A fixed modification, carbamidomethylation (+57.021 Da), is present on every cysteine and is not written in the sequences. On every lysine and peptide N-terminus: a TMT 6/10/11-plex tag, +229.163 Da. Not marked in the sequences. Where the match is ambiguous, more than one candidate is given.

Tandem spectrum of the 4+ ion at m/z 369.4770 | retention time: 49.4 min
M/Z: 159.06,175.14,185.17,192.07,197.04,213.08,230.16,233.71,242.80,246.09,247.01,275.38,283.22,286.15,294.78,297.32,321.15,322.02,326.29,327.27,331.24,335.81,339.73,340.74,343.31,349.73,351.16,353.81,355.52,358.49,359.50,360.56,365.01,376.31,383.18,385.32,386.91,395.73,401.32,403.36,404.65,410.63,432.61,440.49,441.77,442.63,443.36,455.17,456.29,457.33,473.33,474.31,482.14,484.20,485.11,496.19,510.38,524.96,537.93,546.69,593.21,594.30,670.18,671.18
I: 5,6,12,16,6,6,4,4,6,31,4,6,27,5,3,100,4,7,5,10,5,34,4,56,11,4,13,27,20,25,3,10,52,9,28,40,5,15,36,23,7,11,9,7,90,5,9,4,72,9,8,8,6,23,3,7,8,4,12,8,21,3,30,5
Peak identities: 175.14 y1 | 246.09 y2 | 383.18 y3 | 192.07 y3^2 | 484.20 y4 | 670.18 y5 | 335.81 y5^2 | 385.32 y6^2 | 441.77 y7^2 | 510.38 y8^2 | 340.74 y8^3 | 343.31 b1 | 456.29 b2 | 593.21 b3 | 297.32 b3^2 | 353.81 b4^2 | 403.36 b5^2 | 376.31 y6-H2O^2 | 537.93 b7-H2O^2 | 365.01 precursor-H2O^4 | 159.06 Imm-W | 457.33 b2 M+1 | 485.11 y4 M+1 | 594.30 b3 M+1 | 671.18 y5 M+1
Best hit: LLHLVWTHAR
Assignment confidence: 0.99
Chemical formula: C67[13C]4H112N19[15N]O14
Calculated monoisotopic mass: 1473.8771 Da
Precursor mass error: +1.2 ppm
Backbone bonds with an ion: 9 of 9
Protein's organism: Mus musculus
Precursor neutral mass: 1473.879 Da

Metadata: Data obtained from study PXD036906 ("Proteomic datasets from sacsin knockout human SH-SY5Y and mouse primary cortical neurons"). Sample from Mus musculus. Cleaved with trypsin. Ion dissociation was performed by CID. Expect fragment mass errors of up to 0.5 m/z.